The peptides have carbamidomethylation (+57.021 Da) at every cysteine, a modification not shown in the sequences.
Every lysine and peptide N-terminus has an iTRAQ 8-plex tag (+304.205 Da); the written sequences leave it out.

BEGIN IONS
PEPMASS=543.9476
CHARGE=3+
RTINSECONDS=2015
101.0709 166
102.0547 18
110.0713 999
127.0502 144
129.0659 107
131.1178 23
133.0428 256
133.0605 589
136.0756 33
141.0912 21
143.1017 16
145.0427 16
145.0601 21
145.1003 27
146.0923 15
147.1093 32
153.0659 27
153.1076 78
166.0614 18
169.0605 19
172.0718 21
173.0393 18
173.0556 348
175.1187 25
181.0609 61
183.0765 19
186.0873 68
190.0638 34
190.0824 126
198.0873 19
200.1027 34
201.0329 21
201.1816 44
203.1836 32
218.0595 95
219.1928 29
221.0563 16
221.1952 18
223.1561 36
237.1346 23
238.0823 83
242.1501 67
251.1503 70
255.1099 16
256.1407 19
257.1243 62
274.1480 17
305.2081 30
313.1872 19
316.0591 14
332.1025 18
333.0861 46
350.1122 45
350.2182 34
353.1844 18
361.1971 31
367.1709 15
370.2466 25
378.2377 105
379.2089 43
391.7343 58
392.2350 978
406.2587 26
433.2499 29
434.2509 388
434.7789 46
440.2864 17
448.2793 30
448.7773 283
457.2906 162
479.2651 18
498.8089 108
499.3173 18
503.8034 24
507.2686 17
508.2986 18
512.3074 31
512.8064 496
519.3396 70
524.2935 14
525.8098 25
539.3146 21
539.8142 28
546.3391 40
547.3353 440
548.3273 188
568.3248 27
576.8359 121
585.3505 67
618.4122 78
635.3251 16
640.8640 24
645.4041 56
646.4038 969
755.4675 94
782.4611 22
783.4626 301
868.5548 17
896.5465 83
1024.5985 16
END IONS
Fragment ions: 101.07 imm Q, 102.05 imm E, 110.07 imm H, 129.07 internal AG, 133.04 imm C(cam), 133.06 y1, 172.07 y2-H2O, 173.06 y2-NH3, 186.09 internal GQ, 190.06 internal CG-CO, 190.08 y2, 200.10 internal QA, 218.06 internal CG, 223.16 internal HI-CO, 237.13 internal VH, 242.15 internal IQ, 251.15 internal HI, 257.12 internal QAG, 313.19 internal IQA, 332.10 y3-H2O, 333.09 y3-NH3, 350.11 y3, 350.22 internal IVH, 379.21 internal HIQ, 392.24 b4^2, 406.26 a1, 434.25 b1, 448.78 b5^2, 503.80 b6-H2O^2, 512.81 b6^2, 519.34 a2, 539.31 b7-H2O^2, 539.81 b7-NH3^2, 547.34 b2, 548.33 b7^2, 568.32 b8-NH3^2, 576.84 b8^2, 618.41 a3, 640.86 b9^2, 646.40 b3, 755.47 a4, 783.46 b4, 868.55 a5, 896.55 b5, 1024.60 b6
Proposed peptide: EIVHIQAGQCGN - possible; or EIVHLQAGQCGN - possible
Measured neutral mass: 1628.821 Da

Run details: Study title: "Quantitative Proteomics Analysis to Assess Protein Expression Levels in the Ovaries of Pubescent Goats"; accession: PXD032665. Sampled organism(s): Capra hircus. Experimental condition: strain: Anhui white goat; material: ovary; itraq mix: prepubertal and pubertal ovaries. Digestion: trypsin. Note that the instrument was Q Exactive HF.